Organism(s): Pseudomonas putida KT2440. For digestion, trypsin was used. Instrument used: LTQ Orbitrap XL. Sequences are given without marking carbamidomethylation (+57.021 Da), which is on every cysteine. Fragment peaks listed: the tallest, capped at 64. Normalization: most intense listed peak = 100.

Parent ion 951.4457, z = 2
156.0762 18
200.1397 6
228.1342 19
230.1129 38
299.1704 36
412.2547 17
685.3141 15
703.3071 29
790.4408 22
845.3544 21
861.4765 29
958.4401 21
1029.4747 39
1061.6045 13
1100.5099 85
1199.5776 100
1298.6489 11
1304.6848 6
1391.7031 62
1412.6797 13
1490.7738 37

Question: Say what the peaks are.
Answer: 156.0762 -> y1; 230.1129 -> b3; 703.3071 -> b7; 845.3544 -> y8; 958.4401 -> y9; 1029.4747 -> y10; 1100.5099 -> y11; 1199.5776 -> y12; 1298.6489 -> y13; 1412.6797 -> y14

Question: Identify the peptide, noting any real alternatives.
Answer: {"SAAMENVVAALCGASGEKH": "secure"}

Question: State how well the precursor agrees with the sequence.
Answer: The computed m/z is 951.4458; the error is therefore -0.1 ppm.

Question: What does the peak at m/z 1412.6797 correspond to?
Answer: m/z: 1412.6797 | Ion: y14 | Description: the last 14 residues (NVVAALCGASGEKH), charge 1+

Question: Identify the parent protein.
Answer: UDP-N-acetylmuramoyl-tripeptide--D-alanyl-D-alanine ligase (murF, Q88N80), residues 437 to 455.